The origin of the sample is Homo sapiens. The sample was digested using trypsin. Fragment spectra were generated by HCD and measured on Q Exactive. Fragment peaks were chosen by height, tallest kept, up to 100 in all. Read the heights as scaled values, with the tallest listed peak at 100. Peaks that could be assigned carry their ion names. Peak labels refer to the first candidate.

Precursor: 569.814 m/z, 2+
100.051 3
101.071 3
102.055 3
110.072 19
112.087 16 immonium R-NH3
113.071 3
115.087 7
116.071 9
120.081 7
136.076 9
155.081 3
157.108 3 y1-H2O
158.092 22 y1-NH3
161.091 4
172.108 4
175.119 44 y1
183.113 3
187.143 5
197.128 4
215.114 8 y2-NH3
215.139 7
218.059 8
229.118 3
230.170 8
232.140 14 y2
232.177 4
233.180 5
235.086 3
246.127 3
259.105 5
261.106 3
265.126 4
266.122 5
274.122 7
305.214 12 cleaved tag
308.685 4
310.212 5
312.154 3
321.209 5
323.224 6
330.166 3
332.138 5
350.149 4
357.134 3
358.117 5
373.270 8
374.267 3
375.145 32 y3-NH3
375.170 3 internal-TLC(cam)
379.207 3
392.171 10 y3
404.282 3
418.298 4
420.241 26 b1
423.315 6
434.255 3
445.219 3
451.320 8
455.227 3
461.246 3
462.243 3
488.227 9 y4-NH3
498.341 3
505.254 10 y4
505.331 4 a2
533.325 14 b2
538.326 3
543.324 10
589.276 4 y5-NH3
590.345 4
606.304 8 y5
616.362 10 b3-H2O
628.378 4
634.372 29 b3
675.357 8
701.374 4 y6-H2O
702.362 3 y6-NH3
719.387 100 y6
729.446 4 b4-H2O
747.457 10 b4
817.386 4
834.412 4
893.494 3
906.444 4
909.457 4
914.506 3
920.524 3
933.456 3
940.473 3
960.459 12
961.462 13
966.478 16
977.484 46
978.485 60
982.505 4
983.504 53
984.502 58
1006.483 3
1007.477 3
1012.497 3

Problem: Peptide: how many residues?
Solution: Peptide length = 7 residues.

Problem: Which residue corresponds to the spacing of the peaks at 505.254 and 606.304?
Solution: Measured gap 101.050 versus residue mass 101.048: a match to threonine (T).

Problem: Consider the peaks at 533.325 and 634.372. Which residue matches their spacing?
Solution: It works out to 101.047, which fits threonine (T) (residue mass 101.048).

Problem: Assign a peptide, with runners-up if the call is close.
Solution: (tmtpro)-DLTLC(cam)GR
Match confidence: near certain

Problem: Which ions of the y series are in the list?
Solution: y1, y2, y3, y4, y5 and y6.

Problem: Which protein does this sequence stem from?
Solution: Pantothenate kinase 2, mitochondrial (PANK2, Q9BZ23), residues 272 to 278.